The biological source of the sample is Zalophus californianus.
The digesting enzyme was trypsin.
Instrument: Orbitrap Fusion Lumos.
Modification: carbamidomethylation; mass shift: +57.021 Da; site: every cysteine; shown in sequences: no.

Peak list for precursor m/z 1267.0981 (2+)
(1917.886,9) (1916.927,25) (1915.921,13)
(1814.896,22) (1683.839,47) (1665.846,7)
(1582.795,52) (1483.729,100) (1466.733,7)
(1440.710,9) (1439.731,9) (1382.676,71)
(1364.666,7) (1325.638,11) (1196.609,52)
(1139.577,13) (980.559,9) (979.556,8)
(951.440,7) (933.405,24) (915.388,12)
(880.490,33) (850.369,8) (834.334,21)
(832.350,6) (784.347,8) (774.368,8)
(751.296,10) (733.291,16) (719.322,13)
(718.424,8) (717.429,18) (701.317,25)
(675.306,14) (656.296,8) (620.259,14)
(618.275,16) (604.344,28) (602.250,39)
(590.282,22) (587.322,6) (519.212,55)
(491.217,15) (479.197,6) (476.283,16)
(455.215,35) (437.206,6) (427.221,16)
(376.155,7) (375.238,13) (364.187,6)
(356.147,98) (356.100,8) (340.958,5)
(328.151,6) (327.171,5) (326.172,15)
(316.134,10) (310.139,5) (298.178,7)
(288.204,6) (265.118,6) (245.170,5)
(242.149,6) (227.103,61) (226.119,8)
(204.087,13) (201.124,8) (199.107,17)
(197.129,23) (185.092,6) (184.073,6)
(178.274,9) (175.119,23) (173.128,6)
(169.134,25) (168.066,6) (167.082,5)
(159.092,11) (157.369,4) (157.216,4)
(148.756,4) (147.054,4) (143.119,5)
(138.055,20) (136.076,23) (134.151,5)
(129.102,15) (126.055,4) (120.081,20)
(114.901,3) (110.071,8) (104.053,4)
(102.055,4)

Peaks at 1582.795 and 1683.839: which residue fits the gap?
The residue mass of threonine (T) is 101.048, which matches the gap of 101.044.

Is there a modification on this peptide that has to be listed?
Nope.

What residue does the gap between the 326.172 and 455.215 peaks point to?
Delta = 129.043; match: glutamate (E) (residue mass 129.043).

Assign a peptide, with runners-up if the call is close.
VPEEYTMTVTGEGCVYLQTSLR (99%)

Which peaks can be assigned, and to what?
m/z 1483.729: y13
m/z 356.147: internal-PEE
m/z 1382.676: y12
m/z 227.103: internal-PE
m/z 519.212: internal-PEEY
m/z 1196.609: y10
m/z 1582.795: y14
m/z 1683.839: y15
m/z 455.215: b4
m/z 880.490: y7
m/z 604.344: y5
m/z 701.317: b6-H2O
m/z 169.134: a2
m/z 1916.927: y17 13C
m/z 933.405: b8-H2O
m/z 175.119: y1
m/z 197.129: b2
m/z 136.076: immonium Y
m/z 1814.896: y16
m/z 590.282: a5
m/z 717.429: y6
m/z 199.107: internal-PE-CO
m/z 618.275: b5
m/z 427.221: a4
m/z 476.283: y4
m/z 326.172: b3
m/z 620.259: internal-PEEYT
m/z 375.238: y3
m/z 719.322: b6
m/z 1139.577: y9
m/z 1915.921: y17
m/z 1325.638: y11
m/z 751.296: internal-PEEYTM
m/z 980.559: y8 13C
m/z 201.124: internal-TV
m/z 979.556: y8
m/z 850.369: b7
m/z 1364.666: y12-H2O
m/z 1665.846: y15-H2O
m/z 298.178: a3
m/z 173.128: internal-TV-CO
m/z 265.118: internal-YT
m/z 437.206: b4-H2O
m/z 288.204: y2
m/z 587.322: y5-NH3
m/z 242.149: internal-LQ
m/z 832.350: b7-H2O
m/z 102.055: immonium E
m/z 104.053: immonium M